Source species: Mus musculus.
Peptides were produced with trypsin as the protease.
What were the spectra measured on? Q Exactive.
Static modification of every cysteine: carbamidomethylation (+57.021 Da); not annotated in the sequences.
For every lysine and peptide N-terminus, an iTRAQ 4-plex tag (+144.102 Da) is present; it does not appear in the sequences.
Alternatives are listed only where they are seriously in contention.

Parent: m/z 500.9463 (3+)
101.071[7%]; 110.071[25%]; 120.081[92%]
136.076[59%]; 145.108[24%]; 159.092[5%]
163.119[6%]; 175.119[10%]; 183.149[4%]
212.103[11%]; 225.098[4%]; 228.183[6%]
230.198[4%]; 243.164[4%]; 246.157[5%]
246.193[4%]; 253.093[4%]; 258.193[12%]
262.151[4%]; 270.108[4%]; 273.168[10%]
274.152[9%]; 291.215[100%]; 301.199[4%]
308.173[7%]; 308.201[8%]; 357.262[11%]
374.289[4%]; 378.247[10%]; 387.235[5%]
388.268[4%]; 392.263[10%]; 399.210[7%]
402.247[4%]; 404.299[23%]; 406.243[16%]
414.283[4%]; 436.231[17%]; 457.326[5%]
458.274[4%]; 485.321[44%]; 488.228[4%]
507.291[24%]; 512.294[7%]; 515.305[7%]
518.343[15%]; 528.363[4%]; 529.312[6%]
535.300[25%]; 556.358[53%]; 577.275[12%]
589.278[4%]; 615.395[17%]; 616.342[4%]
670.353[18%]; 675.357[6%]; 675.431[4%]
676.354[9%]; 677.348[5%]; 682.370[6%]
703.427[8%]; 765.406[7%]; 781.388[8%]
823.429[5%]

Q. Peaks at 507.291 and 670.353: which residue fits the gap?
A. The gap amounts to 163.062; the matching residue is tyrosine (Y) at residue mass 163.063.

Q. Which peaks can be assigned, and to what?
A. 291.215 -> y1; 120.081 -> imm. F; 136.076 -> imm. Y; 556.358 -> b4; 485.321 -> b3; 145.108 -> intact tag; 507.291 -> y3; 670.353 -> y4; 406.243 -> y2; 258.193 -> b1; 357.262 -> b2; 781.388 -> y5-NH3; 703.427 -> b5; 101.071 -> imm. Q; 457.326 -> a3; 230.198 -> a1; 528.363 -> a4; 675.431 -> a5

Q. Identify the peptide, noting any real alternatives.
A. LVQAFQYTDK
Posterior probability: 99%
Not ruled out: none close

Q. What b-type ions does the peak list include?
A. b1, b2, b3, b4 and b5.